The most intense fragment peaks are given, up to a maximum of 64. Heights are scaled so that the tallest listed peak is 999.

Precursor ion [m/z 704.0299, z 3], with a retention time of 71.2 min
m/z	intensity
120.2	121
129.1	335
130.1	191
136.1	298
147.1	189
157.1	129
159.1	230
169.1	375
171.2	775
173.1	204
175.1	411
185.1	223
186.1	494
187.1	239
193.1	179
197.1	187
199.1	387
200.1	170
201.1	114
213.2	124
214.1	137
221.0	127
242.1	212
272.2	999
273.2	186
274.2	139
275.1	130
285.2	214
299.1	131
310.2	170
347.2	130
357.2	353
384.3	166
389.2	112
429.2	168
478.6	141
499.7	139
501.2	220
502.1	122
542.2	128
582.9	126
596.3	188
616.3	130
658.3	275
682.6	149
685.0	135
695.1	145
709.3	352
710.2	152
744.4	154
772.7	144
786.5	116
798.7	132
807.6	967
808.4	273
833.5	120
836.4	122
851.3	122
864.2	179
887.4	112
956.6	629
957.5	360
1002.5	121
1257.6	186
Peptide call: VVGQIPVC(cam)WDPDKDAAIAR
Reliability: firm, 99%
Other possibilities: n/a
Formula: C93H148N26O28S
Error: +0.1 ppm
Intensity explained: 35%
Bond coverage: 10 of 18
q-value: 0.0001
Precursor neutral mass: 2109.068 Da
Stretches of unproven order: G3-Q4, P6-V7, W9-D10, P11-D12, A15-A18
Fragment ions: y1-H2O = 157.1, imm(W) = 159.1, a2 = 171.2, y1 = 175.1, b2 = 199.1, b4 = 384.3, y9 2+ = 478.6, y5 = 501.2, y6 = 616.3, y12 2+ = 709.3, y7 = 744.4, y14 2+ = 807.6, b8-NH3 = 836.4, y15 2+ = 864.2, y9 or y17 2+ = 956.6, y11 = 1257.6

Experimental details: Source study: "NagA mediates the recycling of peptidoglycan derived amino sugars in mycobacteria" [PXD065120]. Sample: Mycolicibacterium smegmatis. Conditions of this sample: material: whole cells; medium: Middlebrook 7H9; time: mid-exponential phase (OD600 0.8); genotype: nagA deletion mutant. Protein digestion was performed with trypsin. Spectrometer: Orbitrap Fusion. Fragment masses are of low resolution, good to about 0.5 m/z.